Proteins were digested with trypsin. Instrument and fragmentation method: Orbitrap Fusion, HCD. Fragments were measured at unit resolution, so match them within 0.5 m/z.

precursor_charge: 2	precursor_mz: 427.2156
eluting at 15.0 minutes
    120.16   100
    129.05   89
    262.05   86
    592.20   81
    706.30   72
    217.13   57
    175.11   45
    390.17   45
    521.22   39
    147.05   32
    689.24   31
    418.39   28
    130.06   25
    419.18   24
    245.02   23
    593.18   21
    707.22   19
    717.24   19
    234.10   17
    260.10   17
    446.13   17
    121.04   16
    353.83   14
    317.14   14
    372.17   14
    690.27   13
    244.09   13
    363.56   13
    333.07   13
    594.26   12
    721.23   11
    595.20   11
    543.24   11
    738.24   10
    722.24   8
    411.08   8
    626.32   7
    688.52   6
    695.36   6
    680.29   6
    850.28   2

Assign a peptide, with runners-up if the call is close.
FNAMKDK
Confidence: 99%

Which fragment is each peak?
129.05 y1-H2O
147.05 y1
234.10 a2
244.09 b2-H2O or y2-H2O
245.02 b2-NH3 or y2-NH3
262.05 y2 or b2
333.07 b3
353.83 y6²⁺
372.17 y3-H2O
390.17 y3
418.39 parent-H2O²⁺
446.13 b4-H2O
521.22 y4
592.20 y5 or b5
689.24 b6-H2O or y6-NH3
706.30 y6

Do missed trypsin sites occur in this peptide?
1, C-terminal to K5.